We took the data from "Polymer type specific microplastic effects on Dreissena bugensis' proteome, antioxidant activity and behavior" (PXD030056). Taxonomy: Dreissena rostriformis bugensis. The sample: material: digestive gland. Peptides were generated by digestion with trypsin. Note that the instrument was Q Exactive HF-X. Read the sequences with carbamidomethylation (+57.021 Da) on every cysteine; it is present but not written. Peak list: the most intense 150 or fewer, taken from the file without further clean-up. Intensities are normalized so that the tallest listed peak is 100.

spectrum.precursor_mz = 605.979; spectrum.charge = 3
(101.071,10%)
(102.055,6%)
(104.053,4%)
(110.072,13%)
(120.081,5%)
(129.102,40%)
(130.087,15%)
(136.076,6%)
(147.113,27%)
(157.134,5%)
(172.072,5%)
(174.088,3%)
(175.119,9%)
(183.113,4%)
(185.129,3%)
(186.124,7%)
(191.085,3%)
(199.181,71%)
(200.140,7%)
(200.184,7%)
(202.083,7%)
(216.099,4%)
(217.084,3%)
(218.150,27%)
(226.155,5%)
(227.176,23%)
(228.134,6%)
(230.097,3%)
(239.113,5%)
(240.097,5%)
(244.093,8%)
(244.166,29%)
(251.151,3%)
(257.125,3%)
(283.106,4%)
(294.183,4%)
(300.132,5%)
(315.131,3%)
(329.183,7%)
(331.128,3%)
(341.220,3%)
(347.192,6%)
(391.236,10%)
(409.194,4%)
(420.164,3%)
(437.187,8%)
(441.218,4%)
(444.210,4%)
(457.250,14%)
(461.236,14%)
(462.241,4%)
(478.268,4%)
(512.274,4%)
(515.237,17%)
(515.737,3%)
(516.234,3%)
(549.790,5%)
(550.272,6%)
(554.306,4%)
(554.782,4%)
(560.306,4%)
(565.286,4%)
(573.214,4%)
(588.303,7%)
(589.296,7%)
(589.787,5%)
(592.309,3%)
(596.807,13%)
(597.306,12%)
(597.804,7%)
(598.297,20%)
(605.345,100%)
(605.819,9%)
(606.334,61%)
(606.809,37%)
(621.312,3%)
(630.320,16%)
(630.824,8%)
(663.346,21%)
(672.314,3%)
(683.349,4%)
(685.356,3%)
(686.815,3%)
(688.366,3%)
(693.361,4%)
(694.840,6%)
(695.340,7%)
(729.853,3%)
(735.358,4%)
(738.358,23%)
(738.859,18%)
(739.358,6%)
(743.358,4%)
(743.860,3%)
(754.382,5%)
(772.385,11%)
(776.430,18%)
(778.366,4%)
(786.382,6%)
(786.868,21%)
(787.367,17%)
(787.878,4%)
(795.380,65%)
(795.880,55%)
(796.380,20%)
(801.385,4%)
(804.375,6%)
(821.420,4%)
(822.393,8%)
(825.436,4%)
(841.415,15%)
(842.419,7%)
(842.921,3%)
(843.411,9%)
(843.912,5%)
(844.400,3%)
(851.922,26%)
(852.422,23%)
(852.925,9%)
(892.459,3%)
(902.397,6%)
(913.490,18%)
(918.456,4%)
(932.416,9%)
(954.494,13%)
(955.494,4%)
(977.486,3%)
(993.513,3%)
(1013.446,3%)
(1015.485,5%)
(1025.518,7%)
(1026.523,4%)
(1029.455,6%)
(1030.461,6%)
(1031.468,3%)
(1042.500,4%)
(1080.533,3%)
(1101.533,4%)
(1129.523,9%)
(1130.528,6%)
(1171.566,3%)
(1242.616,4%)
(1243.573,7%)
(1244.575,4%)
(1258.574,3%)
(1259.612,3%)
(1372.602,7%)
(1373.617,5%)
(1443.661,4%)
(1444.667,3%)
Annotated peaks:
147.113: y1 +K
218.150: y2 +A
347.192: y3 +E
461.236: y4 +N
560.306: y5 +V
688.366: y6 +Q
918.456: y8 +TE
630.320: y11(2+) +ANR
694.840: y12(2+) +E
738.358: y13(2+) +S
795.380: y14(2+) +N
851.922: y15(2+) +L
227.176: b2 +IL
341.220: b3 +N
129.102: y1-H2O
130.087: y1-NH3
200.140: y2-H2O
329.183: y3-H2O
444.210: y4-NH3
1171.566: y10-NH3
1242.616: y11-NH3
621.312: y11-H2O(2+)
786.382: y14-H2O(2+)
786.868: y14-NH3(2+)
843.411: y15-NH3(2+)
199.181: a2
315.131: internal-EAN
331.128: internal-NSE
101.071: Q immonium
102.055: E immonium
200.184: a2 M+1
462.241: y4 M+1
630.824: y11(2+) M+1
695.340: y12(2+) M+1
738.859: y13(2+) M+1
739.358: y13(2+) M+2
787.367: y14-NH3(2+) M+1
795.880: y14(2+) M+1
796.380: y14(2+) M+2
843.912: y15-NH3(2+) M+1
852.422: y15(2+) M+1
852.925: y15(2+) M+2
Best match: ILNSEANRTEQVNEAK (99%)
Molecular formula: C74H126N24O29
Monoisotopic mass: 1814.9123 Da
Bond coverage: 12 of 15
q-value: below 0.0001
Precursor neutral mass: 1814.915 Da
Residues the ladder does not order: A6-R8, T9-E10